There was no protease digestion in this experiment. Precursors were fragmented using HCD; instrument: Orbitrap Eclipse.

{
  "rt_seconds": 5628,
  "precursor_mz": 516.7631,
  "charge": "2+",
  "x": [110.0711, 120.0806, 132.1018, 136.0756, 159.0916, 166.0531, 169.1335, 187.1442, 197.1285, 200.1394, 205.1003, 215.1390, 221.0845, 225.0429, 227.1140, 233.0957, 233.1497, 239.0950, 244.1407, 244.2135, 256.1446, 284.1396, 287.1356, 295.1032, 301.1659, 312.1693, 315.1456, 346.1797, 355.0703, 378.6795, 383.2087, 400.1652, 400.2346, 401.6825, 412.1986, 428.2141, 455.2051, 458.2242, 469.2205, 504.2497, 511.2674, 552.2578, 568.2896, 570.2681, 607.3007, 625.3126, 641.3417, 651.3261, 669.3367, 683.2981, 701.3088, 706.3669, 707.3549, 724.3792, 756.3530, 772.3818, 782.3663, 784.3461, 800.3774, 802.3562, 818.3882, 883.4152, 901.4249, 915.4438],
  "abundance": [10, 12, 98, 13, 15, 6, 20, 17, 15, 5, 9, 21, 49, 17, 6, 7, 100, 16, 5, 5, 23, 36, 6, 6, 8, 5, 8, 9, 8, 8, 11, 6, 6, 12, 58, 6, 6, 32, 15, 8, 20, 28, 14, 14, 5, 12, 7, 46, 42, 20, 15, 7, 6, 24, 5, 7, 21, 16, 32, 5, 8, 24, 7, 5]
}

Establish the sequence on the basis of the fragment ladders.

The precursor has m/z 516.7631 and charge 2+, which gives a neutral mass of 1031.512 Da.

b-ion series, N-terminus onward, starting at 1.007 (a proton):
b2 197.1285: +196.1212 = a gap that could be P + V
b3 383.2087: +186.0802 = W
b4 511.2674: +128.0587 = Q
b5 568.2896: +57.0222 = G
b6 669.3367: +101.0471 = T
b7 800.3774: +131.0407 = M
b8 901.4249: +101.0475 = T
Remainder from the last b ion to MH+ minus water: 113.08 = L/I

That gives <gap 196.1212>WQGTMTL; these steps do not settle the rest. L is written for L/I.

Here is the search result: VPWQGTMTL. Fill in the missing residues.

VP weighs 196.121, for the gap of 196.1212.
The whole peptide comes to 1031.511 Da, against 1031.512 measured.

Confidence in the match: 98%
Labelled peaks:
132.1018 → y(1)
159.0916 → imm(W)
169.1335 → a(2)
197.1285 → b(2)
205.1003 → int(TM-CO)
215.1390 → y(2)-H2O
233.0957 → int(TM)
233.1497 → y(2)
256.1446 → int(PW-CO)
284.1396 → int(PW)
287.1356 → int(QGT)
315.1456 → int(WQ)
346.1797 → y(3)-H2O
383.2087 → b(3)
412.1986 → int(PWQ)
469.2205 → int(PWQG)
504.2497 → y(5)-H2O
511.2674 → b(4)
568.2896 → b(5)
570.2681 → int(PWQGT)
641.3417 → a(6)
651.3261 → b(6)-H2O
669.3367 → b(6)
701.3088 → int(PWQGTM)
772.3818 → a(7)
782.3663 → b(7)-H2O
800.3774 → b(7)
818.3882 → y(7)-H2O
883.4152 → b(8)-H2O
901.4249 → b(8)
915.4438 → y(8)-H2O